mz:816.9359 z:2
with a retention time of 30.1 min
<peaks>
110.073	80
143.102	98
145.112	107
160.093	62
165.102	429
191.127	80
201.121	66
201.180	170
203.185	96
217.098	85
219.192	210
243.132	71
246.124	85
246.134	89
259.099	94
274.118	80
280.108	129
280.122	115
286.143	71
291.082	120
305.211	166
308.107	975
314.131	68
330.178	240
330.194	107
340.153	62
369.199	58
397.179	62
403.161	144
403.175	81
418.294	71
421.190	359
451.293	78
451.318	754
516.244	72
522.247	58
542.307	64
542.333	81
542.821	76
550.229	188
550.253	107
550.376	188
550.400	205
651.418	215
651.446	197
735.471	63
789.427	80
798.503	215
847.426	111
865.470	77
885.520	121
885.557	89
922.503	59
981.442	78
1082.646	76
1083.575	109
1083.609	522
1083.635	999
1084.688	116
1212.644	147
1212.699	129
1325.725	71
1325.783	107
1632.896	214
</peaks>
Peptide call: FC(cam)LEPTSFTVK(itraq8)
ID confidence: very strong, 99%
Mods: carbamidomethylation on C2 and an iTRAQ 8-plex tag on K11
Elemental formula: C68[13C]7H117N16[15N]O21S
Intensity explained: 46%
Backbone bonds with an ion: 8 of 10
Stretches of unproven order: F1-C2, P5-T6
Identified fragments: 201.121 (internal TV); 243.132 (internal LE); 280.108 (a2); 305.211 (tag ion); 308.107 (b2); 403.175 (b3-H2O); 421.190 (b3); 451.318 (y1); 550.229 (b4); 550.376 (y2); 651.446 (y3); 798.503 (y4); 885.520 (y5); 1083.635 (y7); 1212.699 (y8); 1325.783 (y9)

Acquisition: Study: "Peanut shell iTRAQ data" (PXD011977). Derived from Arachis hypogaea. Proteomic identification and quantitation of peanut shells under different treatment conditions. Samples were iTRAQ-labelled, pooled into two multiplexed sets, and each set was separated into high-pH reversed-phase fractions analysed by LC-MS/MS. Enzyme used for proteolysis: trypsin. Spectrometer: TripleTOF 5600.